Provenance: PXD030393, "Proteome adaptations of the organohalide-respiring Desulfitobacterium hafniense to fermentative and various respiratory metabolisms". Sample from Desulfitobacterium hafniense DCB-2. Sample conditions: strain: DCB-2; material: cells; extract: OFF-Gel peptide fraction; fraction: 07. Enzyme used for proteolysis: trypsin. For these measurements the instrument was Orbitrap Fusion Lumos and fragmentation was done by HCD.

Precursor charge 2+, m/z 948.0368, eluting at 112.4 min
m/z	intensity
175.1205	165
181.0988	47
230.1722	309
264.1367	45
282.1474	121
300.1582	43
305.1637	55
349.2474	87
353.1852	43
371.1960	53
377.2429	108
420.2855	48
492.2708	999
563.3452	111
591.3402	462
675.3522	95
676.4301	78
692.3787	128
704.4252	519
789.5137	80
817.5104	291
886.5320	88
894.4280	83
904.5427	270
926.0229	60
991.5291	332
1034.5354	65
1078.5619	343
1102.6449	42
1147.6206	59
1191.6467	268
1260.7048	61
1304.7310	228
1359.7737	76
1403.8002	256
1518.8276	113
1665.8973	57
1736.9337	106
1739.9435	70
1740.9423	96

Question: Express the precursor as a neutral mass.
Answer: It comes to 1894.059 Da, via (m/z − 1.00728) × 2.

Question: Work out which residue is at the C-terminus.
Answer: Arginine, R.

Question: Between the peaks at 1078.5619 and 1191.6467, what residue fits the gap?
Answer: The difference is 113.0848, which corresponds to leucine or isoleucine (L/I), residue mass 113.0841.

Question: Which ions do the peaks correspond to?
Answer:
- 175.1205: y1+
- 230.1722: intact tag
- 282.1474: internal PTT-H2O
- 300.1582: internal PTT
- 305.1637: y2-NH3+
- 349.2474: a1+
- 371.1960: internal PTTA
- 377.2429: b1+
- 492.2708: b2+
- 563.3452: a3+
- 591.3402: b3+
- 675.3522: y6-NH3+
- 676.4301: a4+
- 692.3787: y6+
- 704.4252: b4+
- 789.5137: a5+
- 817.5104: b5+
- 886.5320: b6-H2O+
- 904.5427: b6+
- 991.5291: y9+
- 1078.5619: y10+
- 1102.6449: b8+
- 1191.6467: y11+
- 1304.7310: y12+
- 1403.8002: y13+
- 1518.8276: y14+

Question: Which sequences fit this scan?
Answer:
- [+229.1629]-FDVLLSPTTPTTAFR (99%)

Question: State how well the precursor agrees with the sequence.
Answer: The calculated m/z comes out at 948.0274, for an error of +9.9 ppm.

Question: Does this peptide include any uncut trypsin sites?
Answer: None were missed.